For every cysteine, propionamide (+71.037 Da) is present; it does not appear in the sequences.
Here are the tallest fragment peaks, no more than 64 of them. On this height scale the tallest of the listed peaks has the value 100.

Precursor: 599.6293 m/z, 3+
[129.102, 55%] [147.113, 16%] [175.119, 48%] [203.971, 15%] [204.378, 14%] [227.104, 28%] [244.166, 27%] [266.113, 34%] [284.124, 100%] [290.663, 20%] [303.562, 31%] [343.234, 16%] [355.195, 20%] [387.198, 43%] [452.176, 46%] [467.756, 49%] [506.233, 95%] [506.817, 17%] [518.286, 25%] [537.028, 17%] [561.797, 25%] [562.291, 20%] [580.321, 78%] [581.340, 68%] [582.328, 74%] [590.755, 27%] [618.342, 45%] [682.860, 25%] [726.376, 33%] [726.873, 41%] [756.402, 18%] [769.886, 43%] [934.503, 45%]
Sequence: GGGSSSELSTPEKPPNPR
Posterior probability: 99%
Competing matches: none close
Mods: none
Formula: C74H121N23O29
Theoretical neutral mass: 1795.8701 Da
Error: -2.2 ppm
Intensity explained: 39%
Backbone bonds with an ion: 9 of 17
Species: Bos taurus
Residues whose order the peaks leave open: G1-S4, P11-K13, P14-P17
Fragment assignments:
[129.102, 55%][?] [147.113, 16%][?] [175.119, 48%][y1] [203.971, 15%][?] [204.378, 14%][?] [227.104, 28%][?] [244.166, 27%][?] [266.113, 34%][?] [284.124, 100%][?] [290.663, 20%][y5²⁺] [303.562, 31%][?] [343.234, 16%][?] [355.195, 20%][internal-PEK] [387.198, 43%][?] [452.176, 46%][?] [467.756, 49%][y8²⁺] [506.233, 95%][?] [506.817, 17%][?] [518.286, 25%][y9²⁺] [537.028, 17%][?] [561.797, 25%][y10²⁺] [562.291, 20%][?] [580.321, 78%][y5] [581.340, 68%][?] [582.328, 74%][?] [590.755, 27%][?] [618.342, 45%][y11²⁺] [682.860, 25%][y12²⁺] [726.376, 33%][y13²⁺] [726.873, 41%][y13²⁺ isotope] [756.402, 18%][?] [769.886, 43%][y14²⁺] [934.503, 45%][y8]

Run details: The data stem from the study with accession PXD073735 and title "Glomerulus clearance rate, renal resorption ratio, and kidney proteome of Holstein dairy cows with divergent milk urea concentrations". The sample was prepared from Bos taurus. Sample conditions: strain: German Holstein; material: kidney cortex and medulla; medium: total mixed ration, 15% crude protein. Cleaved with trypsin. MS/MS acquired on Q Exactive HF.